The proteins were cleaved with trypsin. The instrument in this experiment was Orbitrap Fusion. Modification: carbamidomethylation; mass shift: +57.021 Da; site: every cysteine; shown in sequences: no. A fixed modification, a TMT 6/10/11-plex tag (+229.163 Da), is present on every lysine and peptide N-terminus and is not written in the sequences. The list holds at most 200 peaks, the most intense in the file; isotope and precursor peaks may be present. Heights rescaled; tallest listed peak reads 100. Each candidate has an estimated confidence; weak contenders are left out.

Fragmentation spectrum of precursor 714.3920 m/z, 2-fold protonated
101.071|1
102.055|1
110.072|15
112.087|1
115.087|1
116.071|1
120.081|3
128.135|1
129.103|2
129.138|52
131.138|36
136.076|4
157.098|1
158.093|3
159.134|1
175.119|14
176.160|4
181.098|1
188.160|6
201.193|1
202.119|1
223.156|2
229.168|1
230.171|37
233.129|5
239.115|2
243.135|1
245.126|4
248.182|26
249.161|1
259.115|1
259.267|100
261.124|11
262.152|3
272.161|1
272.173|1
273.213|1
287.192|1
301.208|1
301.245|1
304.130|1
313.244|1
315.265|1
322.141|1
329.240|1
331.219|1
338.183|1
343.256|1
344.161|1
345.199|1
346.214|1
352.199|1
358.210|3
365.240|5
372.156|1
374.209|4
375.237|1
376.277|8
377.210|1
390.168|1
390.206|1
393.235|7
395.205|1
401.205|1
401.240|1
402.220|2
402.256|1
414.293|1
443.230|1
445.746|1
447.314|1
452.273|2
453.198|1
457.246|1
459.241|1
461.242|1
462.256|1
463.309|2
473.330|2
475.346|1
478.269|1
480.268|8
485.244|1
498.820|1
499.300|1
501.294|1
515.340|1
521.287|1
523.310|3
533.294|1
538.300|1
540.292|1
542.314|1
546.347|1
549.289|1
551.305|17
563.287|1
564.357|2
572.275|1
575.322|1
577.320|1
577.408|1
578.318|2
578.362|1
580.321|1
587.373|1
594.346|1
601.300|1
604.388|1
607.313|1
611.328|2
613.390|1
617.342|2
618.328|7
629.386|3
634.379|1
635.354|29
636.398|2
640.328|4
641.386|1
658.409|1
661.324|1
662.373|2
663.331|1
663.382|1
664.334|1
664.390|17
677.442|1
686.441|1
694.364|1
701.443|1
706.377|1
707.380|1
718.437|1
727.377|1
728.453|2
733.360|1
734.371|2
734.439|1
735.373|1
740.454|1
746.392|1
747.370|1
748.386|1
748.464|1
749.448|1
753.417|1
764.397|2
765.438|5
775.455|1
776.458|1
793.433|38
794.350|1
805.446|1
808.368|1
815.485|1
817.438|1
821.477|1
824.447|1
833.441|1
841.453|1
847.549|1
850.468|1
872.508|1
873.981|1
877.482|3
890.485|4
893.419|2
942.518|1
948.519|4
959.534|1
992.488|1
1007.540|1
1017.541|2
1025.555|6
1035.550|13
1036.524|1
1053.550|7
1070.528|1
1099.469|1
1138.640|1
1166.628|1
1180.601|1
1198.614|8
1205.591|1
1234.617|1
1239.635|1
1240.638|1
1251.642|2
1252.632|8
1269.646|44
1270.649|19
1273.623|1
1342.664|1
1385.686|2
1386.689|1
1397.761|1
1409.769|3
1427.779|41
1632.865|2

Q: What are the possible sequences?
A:
1. YSALEPYISR, probability 99%

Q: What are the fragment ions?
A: 102.055 immonium E, 112.087 immonium R-NH3, 128.135 tag reporter, 129.138 tag reporter, 131.138 tag reporter, 136.076 immonium Y, 158.093 y1-NH3, 175.119 y1, 230.171 intact tag, 245.126 y2-NH3, 262.152 y2, 272.161 int(SAL), 358.210 y3-NH3, 365.240 a1, 372.156 int(EPY-H2O), 374.209 int(PYI), 375.237 y3, 390.168 int(EPY), 393.235 b1, 401.205 int(SALE), 452.273 a2, 461.242 int(PYIS), 462.256 b2-H2O, 480.268 b2, 523.310 a3, 533.294 b3-H2O, 538.300 y4, 551.305 b3, 617.342 y5-H2O, 618.328 y5-NH3, 635.354 y5, 636.398 a4, 664.390 b4, 746.392 y6-H2O, 747.370 y6-NH3, 764.397 y6, 765.438 a5, 793.433 b5, 877.482 y7, 890.485 b6, 948.519 y8, 1017.541 y9-H2O, 1025.555 a7, 1035.550 y9, 1053.550 b7, 1138.640 a8, 1166.628 b8, 1427.779 precursor
Probable second peptide in the scan: TALNVSGSM[Oxidation]TSGLITSK (3+), giving 376.277 y1, 402.256 b2, 463.309 y2, 515.340 b3, 564.357 y3, 629.386 b4, 677.442 y4, 728.453 b5, 815.485 b6, 847.549 y6, 872.508 b7, 959.534 b8